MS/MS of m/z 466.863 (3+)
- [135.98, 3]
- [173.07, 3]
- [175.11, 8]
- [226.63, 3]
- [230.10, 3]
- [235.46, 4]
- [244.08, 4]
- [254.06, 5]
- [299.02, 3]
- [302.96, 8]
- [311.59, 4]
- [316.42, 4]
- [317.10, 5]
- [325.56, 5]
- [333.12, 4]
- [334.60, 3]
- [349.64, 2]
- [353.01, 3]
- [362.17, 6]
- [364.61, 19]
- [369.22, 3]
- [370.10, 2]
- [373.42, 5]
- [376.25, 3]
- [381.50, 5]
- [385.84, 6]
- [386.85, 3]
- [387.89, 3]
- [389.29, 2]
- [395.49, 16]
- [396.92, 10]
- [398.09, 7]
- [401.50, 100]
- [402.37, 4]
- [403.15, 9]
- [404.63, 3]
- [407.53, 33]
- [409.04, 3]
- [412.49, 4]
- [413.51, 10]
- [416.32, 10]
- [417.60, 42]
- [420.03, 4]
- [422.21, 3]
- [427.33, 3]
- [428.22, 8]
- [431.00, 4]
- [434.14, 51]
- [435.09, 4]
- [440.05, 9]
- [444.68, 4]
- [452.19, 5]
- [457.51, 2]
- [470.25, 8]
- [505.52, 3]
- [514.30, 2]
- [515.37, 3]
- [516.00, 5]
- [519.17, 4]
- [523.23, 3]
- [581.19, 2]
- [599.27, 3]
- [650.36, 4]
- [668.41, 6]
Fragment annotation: 175.11 y1 +R; 333.12 y3 +SA; 470.25 y4 +H; 599.27 y5 +E; 396.92 b1 +[TMT6plex]-S[Phospho]; 416.32 b5-H3PO4²⁺; 403.15 y7-H3PO4²⁺ or b8-H2O³⁺; 434.14 precursor-H3PO4³⁺
ID: [TMT6plex]-S[Phospho]VHS[Phospho]EHSAR
ID confidence: good
Chemical formula: C48[13C]4H86N17[15N]O23P2
Monoisotopic mass: 1397.5693 Da
Intensity explained: 20%
Bonds covered: 5 of 8
Protein: Protein transport protein Sec16A (SEC16A, O15027)
Protein positions: 1347-1355
Protein's organism: Homo sapiens
Residues the ladder does not order: V2-S4, S7-A8

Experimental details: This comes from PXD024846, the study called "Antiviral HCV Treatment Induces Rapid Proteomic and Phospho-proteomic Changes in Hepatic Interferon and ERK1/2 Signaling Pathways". Organism of origin: Homo sapiens. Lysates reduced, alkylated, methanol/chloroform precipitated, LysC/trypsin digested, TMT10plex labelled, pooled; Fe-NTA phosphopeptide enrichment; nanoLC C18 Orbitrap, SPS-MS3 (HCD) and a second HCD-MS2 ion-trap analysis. Experimental condition: material: liver biopsy; clinical group: chronic hepatitis C virus infection; treatment: before and after direct-acting antiviral therapy mixed in TMT plex. Analysis was carried out on Orbitrap Fusion. MS2 resolution: low (0.5 m/z tolerance).